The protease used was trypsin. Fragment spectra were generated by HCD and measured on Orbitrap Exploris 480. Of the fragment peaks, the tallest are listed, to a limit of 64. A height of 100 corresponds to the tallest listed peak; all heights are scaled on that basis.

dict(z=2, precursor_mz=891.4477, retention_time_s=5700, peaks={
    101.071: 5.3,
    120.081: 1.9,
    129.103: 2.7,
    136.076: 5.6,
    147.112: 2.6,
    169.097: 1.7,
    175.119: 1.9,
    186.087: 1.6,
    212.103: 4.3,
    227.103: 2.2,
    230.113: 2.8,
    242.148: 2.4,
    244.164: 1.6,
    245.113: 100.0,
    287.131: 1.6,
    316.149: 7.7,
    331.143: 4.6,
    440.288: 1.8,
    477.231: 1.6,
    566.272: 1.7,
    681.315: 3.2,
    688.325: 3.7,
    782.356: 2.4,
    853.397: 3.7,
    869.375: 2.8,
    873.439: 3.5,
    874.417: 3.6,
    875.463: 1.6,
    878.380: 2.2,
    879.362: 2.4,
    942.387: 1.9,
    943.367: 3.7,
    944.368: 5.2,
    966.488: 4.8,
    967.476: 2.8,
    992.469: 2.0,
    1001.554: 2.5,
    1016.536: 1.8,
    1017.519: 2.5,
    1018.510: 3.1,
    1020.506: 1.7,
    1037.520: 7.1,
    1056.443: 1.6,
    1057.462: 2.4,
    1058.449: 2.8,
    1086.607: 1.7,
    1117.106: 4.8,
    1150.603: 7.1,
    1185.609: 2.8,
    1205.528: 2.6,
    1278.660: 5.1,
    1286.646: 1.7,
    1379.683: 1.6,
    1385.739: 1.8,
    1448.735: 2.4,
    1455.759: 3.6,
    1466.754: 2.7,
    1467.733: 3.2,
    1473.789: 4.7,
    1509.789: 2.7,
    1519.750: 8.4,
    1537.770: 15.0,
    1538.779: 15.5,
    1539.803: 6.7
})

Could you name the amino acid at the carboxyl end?
It is glutamate (E).

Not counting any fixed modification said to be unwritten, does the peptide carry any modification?
Yes, modified as follows: oxidation on M3.

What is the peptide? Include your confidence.
  GNM(ox)GGVLHALALQTSAPE (secure)

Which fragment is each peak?
101.071 [immonium Q] | 169.097 [internal AP] | 212.103 [internal QT-18] | 227.103 [y2-18] | 230.113 [internal QT] | 242.148 [internal LQ] | 245.113 [y2] | 316.149 [y3] | 782.356 [b8] | 853.397 [b9] | 966.488 [b10] | 1037.520 [b11] | 1086.607 [b12-64] | 1150.603 [b12] | 1278.660 [b13] | 1448.735 [b15-18] | 1466.754 [b15] | 1509.789 [a16] | 1519.750 [b16-18] | 1537.770 [b16] | 1538.779 [b16 iso1]

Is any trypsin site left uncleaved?
No, none.

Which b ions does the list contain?
b8, b9, b10, b11, b12, b13, b15 and b16.

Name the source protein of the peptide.
Transcriptional regulator (A4A59_30655, A0A154IBE3, Rhizobium leguminosarum), residues 60 to 77; it is shared, with other genes numbering 1.

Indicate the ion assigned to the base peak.
For m/z 245.113, the assignment is y2: the last 2 residues (PE), charge 1+.